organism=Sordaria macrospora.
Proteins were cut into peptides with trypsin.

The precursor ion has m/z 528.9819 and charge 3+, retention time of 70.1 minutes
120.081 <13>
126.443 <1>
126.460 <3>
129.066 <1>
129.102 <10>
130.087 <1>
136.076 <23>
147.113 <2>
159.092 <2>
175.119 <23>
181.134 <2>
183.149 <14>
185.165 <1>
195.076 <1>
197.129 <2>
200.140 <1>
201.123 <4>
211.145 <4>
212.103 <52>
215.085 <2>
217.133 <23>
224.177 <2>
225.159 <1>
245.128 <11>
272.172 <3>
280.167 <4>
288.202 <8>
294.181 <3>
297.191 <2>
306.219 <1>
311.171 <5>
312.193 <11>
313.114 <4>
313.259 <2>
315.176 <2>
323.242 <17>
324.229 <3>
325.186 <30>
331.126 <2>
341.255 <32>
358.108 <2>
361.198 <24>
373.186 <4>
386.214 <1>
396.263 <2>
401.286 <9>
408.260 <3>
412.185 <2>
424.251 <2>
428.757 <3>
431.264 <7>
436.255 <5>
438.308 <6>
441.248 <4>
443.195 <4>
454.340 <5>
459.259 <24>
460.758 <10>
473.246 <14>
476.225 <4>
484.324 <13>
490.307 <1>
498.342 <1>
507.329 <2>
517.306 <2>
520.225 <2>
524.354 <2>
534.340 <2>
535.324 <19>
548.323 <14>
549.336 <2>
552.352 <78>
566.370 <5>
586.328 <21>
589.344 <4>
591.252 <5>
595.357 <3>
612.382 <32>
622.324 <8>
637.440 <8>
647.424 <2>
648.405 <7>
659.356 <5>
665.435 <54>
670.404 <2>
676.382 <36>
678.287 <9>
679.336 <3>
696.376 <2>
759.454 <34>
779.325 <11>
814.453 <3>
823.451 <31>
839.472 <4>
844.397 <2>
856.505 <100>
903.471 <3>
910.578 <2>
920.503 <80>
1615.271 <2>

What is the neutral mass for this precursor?
1583.924 Da, i.e. (m/z − 1.00728) × 3.

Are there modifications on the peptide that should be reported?
Yes: oxidation on M10.

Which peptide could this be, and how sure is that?
1) KLVPNIPFQM[Oxidation]LLR (near certain, 99%)

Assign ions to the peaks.
856.51: y7-CH4SO | 920.50: y7 | 552.35: b5 | 665.44: b6 | 212.10: int(PN) | 676.38: y5 | 759.45: y6-CH4SO | 612.38: y5-CH4SO | 341.26: b3 | 823.45: y6 | 325.19: int(PNI) | 175.12: y1 | 217.13: int(PF-CO) | 535.32: b5-NH3 | 323.24: b3-H2O | 548.32: y4 | 120.08: immonium F | 484.32: y4-CH4SO | 245.13: int(PF) | 460.76: y7++ | 401.29: y3 | 288.20: y2 | 637.44: a6 | 648.41: b6-NH3 | 438.31: b4 | 659.36: y5-NH3 | 311.17: int(VPN) | 373.19: int(PFQ) | 211.15: b4-NH3++ | 903.47: y7-NH3 | 324.23: b3-NH3 | 428.76: y7-CH4SO++ | 647.42: b6-H2O | 313.26: a3 | 534.34: b5-H2O | 524.35: a5 | 197.13: int(VP) | 520.23: int(PFQM[Oxidation]) | 224.18: b2-H2O | 225.16: b2-NH3

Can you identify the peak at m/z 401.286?
m/z 401.286: y3, the last 3 residues (LLR), charge 1+.